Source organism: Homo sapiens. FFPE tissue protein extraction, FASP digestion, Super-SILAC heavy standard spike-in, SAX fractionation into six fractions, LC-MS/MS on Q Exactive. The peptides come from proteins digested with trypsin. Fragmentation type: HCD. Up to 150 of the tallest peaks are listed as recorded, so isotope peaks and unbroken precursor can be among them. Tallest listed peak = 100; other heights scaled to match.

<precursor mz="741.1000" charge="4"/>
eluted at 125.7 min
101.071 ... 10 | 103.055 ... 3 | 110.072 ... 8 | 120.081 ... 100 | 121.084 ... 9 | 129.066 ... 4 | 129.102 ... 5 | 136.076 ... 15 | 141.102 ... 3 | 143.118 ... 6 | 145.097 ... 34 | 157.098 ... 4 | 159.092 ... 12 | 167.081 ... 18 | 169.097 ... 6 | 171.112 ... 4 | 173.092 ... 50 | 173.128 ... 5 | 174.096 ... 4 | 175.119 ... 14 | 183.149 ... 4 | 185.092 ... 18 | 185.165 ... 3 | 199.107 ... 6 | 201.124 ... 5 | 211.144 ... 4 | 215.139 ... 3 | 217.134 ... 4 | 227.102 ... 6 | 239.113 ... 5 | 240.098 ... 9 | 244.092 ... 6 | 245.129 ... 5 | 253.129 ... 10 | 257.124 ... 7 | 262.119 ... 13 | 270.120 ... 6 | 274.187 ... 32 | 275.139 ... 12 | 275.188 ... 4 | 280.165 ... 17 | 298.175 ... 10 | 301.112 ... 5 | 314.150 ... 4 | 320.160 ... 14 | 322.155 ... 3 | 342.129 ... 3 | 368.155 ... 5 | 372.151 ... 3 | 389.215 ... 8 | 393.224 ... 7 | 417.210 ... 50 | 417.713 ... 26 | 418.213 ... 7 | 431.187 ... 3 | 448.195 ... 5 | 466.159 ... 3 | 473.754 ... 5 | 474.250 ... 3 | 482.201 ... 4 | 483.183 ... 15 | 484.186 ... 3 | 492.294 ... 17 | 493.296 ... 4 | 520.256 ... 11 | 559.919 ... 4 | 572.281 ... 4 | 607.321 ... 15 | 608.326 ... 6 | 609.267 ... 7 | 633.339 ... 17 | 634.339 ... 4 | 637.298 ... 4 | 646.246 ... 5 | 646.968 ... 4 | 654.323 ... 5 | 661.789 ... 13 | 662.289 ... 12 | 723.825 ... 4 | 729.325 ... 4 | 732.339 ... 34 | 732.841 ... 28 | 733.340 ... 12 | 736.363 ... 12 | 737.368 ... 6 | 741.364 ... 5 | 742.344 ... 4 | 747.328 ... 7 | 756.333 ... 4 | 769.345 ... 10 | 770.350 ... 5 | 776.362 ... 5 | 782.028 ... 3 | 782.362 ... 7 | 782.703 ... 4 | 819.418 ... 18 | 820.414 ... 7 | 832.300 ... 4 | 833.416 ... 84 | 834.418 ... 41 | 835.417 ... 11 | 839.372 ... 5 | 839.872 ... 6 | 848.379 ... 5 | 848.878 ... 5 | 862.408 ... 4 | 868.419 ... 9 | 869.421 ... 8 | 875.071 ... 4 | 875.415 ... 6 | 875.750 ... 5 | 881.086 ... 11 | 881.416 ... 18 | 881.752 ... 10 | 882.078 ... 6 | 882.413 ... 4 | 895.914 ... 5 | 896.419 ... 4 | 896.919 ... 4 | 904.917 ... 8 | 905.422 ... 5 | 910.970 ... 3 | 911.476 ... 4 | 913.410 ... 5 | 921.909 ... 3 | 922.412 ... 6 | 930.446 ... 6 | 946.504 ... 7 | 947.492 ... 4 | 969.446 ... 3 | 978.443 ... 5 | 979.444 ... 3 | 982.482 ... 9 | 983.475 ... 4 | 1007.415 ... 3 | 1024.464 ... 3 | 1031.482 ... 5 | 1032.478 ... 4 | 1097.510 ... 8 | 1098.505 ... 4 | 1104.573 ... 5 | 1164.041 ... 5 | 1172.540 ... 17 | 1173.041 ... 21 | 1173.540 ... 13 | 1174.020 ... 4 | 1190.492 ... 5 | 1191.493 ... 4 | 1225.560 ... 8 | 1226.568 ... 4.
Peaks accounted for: y1 = 175.119; y3 = 393.224; y4 = 492.294; y5 = 607.321; y6 = 736.363; y7 = 833.416; y8 = 946.504; y8^2 = 473.754; y10 = 1104.573; y21^2 = 1172.540; y21^3 = 782.028; y24^3 = 881.086; b2 = 173.092; b3 = 320.160; b4 = 417.210; a2 = 145.097; VA-CO internal = 143.118; PS-CO internal = 157.098; PS-H2O internal = 167.081; VA internal = 171.112; SL-CO internal = 173.128; LP-CO internal = 183.149; PS internal = 185.092; PE-CO internal = 199.107; SL internal = 201.124; LP internal = 211.144; TL internal = 215.139; FP-CO internal = 217.134; PE internal = 227.102; FP internal = 245.129; PSL-H2O internal = 280.165; PSL internal = 298.175; PED internal = 342.129; imm H = 110.072; imm F = 120.081; imm F isotope = 121.084; b2 isotope = 174.096; b4 isotope = 418.213; y4 isotope = 493.296; y5 isotope = 608.326; y6 isotope = 737.368; y21^3 isotope = 782.362; y21^3 2nd isotope = 782.703; y7 isotope = 834.418; y7 2nd isotope = 835.417; y24^3 isotope = 881.416; y24^3 2nd isotope = 881.752; y21^2 isotope = 1173.041; y21^2 2nd isotope = 1173.540
Plausible peptides:
* TAFPSLPDTDDHKTDNTGTLPEDVAFR via the M+1 peak | more likely than not, 75%
* TAFPSLPDTDDHKTDN(+0.98)TGTLPEDVAFR | less likely, 10%
Protein match: Acyl-coenzyme A diphosphatase NUDT19 (NUDT19, A8MXV4)
Residues: 99-125